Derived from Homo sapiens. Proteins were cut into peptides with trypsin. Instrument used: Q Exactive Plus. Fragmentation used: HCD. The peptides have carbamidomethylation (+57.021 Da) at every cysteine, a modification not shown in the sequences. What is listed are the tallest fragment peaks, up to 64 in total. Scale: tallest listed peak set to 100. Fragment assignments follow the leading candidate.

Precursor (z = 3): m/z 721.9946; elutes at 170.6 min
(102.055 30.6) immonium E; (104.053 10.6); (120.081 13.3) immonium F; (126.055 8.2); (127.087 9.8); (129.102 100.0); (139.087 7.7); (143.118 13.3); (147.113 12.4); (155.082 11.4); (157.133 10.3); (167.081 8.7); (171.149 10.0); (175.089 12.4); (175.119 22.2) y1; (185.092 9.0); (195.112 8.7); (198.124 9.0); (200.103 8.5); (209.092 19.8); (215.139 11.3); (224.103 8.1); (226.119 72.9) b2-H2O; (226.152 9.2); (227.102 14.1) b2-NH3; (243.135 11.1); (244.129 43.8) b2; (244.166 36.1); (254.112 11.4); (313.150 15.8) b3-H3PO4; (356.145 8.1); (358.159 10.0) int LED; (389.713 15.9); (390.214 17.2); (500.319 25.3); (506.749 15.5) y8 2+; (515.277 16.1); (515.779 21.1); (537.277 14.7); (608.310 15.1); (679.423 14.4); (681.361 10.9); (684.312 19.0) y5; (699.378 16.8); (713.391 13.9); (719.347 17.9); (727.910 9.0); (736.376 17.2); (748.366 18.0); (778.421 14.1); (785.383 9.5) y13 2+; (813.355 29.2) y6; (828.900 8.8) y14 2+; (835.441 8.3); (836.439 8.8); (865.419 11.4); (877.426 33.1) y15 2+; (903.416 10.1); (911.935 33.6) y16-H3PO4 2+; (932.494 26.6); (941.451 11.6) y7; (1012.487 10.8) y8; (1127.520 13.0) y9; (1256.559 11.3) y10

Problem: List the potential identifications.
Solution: DKS(ph)PSSLLEDAKETCFTR (0.99)

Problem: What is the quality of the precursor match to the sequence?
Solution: By calculation the m/z is 721.9924, which means an error of +3.0 ppm.